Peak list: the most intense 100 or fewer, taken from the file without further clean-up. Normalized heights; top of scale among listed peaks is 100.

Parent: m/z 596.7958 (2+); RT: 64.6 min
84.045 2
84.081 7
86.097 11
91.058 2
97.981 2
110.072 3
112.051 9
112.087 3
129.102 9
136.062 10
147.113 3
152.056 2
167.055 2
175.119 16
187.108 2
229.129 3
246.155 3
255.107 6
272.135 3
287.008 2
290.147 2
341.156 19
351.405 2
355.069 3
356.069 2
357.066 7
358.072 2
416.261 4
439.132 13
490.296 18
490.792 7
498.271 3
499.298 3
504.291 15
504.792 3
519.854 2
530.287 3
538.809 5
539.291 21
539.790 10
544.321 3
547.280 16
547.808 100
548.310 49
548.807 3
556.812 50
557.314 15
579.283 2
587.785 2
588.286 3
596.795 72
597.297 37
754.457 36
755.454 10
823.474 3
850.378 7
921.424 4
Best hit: DRS[Phospho]PIQAVAR
Certainty: 99%
Chemical formula: C46H82N17O18P
Monoisotopic mass: 1191.5761 Da
Mass error: +0.8 ppm
Backbone bonds with an ion: 6 of 9
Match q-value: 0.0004
Taxon: Caenorhabditis elegans
Observed mass: 1191.577 Da
Assignments: y1 at 175.119 | y2 at 246.155 | y4 at 416.261 | y5 at 544.321 | y7 at 754.457 | b2 at 272.135 | b3 at 439.132 | y2-NH3 at 229.129 | y8-H3PO4 at 823.474 | y9-H3PO4++ at 490.296 | b2-NH3 at 255.107 | b3-H3PO4 at 341.156 | prec-H3PO4++ at 547.808 | prec-H2O++ at 587.785 | prec-NH3++ at 588.286 | prec++ at 596.795 | imm Q-NH3 at 84.045 | imm L/I at 86.097 | imm R-NH3 at 112.087 | prec-H3PO4++ isotope at 548.310 | prec-H3PO4++ 2nd isotope at 548.807 | prec++ isotope at 597.297 | y7 isotope at 755.454

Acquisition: The sample is from Caenorhabditis elegans. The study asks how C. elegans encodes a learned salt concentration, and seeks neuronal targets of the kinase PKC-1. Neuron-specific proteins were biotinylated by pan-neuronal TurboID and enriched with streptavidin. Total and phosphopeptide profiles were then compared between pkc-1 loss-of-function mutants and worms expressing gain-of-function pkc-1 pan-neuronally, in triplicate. The peptides come from proteins digested with trypsin. Run on Q Exactive HF, fragmented with HCD.